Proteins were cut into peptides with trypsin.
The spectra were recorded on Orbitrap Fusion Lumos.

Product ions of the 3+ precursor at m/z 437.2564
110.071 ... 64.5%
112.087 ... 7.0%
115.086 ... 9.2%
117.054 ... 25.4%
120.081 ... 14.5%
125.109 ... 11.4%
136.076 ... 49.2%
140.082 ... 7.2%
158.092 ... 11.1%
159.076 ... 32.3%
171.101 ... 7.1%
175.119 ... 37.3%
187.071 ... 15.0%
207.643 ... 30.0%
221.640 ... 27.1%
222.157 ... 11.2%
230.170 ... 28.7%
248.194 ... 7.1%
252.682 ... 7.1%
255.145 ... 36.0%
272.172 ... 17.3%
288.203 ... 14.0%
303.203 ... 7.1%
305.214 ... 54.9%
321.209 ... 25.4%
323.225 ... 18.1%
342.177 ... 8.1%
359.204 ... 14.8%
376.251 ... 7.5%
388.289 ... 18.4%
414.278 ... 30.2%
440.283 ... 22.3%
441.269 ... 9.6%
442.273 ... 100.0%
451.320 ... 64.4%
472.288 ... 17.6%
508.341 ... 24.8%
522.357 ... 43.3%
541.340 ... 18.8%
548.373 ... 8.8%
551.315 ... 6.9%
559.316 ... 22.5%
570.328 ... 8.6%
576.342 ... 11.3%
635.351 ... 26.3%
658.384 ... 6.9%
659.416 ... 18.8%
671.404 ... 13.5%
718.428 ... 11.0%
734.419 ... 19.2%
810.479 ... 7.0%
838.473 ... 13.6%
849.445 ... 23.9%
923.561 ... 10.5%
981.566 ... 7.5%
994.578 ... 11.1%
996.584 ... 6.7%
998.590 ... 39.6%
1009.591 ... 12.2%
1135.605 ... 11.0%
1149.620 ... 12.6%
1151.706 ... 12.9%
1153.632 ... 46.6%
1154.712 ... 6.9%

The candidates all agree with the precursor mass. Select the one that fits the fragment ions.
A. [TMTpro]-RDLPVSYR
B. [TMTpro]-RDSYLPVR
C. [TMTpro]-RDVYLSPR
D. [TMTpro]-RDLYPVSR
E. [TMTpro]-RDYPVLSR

Best fit: C

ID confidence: 99%
Ion assignments: 112.087 [immonium R-NH3]; 136.076 [immonium Y]; 158.092 [y1-NH3]; 171.101 [y3-H2O^2+]; 175.119 [y1]; 255.145 [y2-NH3]; 272.172 [y2]; 305.214 [tag ion]; 342.177 [y3-NH3]; 359.204 [y3]; 472.288 [y4]; 559.316 [b2-NH3]; 576.342 [b2]; 635.351 [y5]; 658.384 [b3-NH3]; 734.419 [y6]; 810.479 [a4]; 838.473 [b4]; 849.445 [y7]